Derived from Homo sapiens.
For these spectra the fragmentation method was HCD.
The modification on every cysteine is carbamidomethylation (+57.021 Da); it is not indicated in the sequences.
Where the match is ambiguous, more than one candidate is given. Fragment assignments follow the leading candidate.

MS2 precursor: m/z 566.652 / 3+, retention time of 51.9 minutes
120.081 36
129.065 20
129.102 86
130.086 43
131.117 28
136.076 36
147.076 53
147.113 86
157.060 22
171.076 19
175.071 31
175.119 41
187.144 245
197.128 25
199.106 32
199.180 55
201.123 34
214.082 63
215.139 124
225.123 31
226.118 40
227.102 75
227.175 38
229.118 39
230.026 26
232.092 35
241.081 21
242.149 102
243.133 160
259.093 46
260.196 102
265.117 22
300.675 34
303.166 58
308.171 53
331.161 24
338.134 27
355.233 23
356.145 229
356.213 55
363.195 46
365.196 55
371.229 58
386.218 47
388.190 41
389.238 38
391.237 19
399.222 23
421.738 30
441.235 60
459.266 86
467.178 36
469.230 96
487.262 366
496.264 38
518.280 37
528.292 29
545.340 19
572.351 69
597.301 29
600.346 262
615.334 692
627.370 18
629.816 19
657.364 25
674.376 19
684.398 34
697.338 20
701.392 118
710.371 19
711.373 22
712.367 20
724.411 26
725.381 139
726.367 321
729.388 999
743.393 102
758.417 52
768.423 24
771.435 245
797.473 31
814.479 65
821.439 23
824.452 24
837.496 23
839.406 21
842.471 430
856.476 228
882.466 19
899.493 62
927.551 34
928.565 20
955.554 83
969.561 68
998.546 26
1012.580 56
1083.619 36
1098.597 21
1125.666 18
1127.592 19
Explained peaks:
y1-H2O	129.102
y1-NH3	130.086
SS-CO internal	147.076
y1	147.113
SS-H2O internal	157.060
SS internal	175.071
PE-CO internal	199.106
IL-CO internal	199.180
SSG-H2O internal	214.082
LE-CO internal	215.139
LE-H2O internal	225.123
QP internal	226.118
PE internal	227.102
IL internal	227.175
SSG internal	232.092
EE-H2O internal	241.081
LQ internal	242.149
LE internal	243.133
EE internal	259.093
y2	260.196
b6^2	300.675
y5^2	308.171
SSGV internal	331.161
PEE-H2O internal	338.134
ILQ internal	355.233
PEE internal	356.145
y6-H2O^2	363.195
b7^2	365.196
y3-H2O	371.229
b4	388.190
y3	389.238
GVLE internal	399.222
b8^2	421.738
a5	459.266
PEEI internal	469.230
b5	487.262
y4	518.280
a6	572.351
b6	600.346
y5	615.334
y12^2	684.398
a7	701.392
b7-H2O	711.373
b7-NH3	712.367
y6-H2O	725.381
y6-NH3	726.367
b7	729.388
y6	743.393
a8	814.479
b8-H2O	824.452
b8	842.471
y7	856.476
b9	955.554
y8	969.561
b10	1083.619
y9	1098.597
Assignment: RSSGVLEILQPEEIK
ID confidence: very high, 99%
Intensity explained: 78%; Cleavages seen: 12 of 14; Protein: Ephexin-1 (NGEF, Q8N5V2); Protein positions: 259-273; Organism: Homo sapiens; Precursor neutral mass: 1696.934 Da